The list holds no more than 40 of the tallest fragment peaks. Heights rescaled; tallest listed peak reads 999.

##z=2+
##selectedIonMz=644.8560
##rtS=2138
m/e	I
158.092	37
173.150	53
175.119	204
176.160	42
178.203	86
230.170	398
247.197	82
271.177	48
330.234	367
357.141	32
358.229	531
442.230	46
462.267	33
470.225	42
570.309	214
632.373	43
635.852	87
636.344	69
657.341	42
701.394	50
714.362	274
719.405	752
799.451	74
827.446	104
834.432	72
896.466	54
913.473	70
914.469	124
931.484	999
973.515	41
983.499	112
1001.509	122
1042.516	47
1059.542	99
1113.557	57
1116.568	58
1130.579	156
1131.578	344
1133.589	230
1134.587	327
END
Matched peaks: y1 (175.119), y4 (462.267), y6 (632.373), y7 (719.405), y8 (834.432), y9 (931.484), b1 (358.229), b3 (570.309), b4 (657.341), b5 (714.362), b6 (827.446), b7 (914.469), b8 (1001.509), y1-NH3 (158.092), y2-NH3 (271.177), y7-H2O (701.394), y9-H2O (913.473), b7-H2O (896.466), b8-H2O (983.499), a1 (330.234), a6 (799.451), a8 (973.515), prec-H2O²⁺ (635.852), prec-NH3²⁺ (636.344), PDSG internal (357.141), PDSGI internal (470.225), whole tag (230.170)
Match: [+229.1629]-QPDSGISSIR
Estimated probability: 99%
Formula: C51[13C]4H94N15[15N]O19 | Calculated monoisotopic mass: 1287.6986 Da | Mass error: -0.9 ppm | Bonds covered: 9 of 9 | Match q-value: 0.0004 | Protein: Dolichyl-diphosphooligosaccharide--protein glycosyltransferase subunit 1 (Rpn1, Q91YQ5) | Taxon: Mus musculus | Neutral mass: 1287.697 Da

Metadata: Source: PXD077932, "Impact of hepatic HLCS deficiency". Source species: Mus musculus. The sample: run type: fraction series; material: liver; genotype: Hlcs floxed; time: 24 h fasted; tmt mix: eGFP-injected control and iCre-injected Hlcs liver knockout; fraction: 23. Digested with trypsin. Mass spectrometer Orbitrap Fusion Lumos, fragmentation HCD.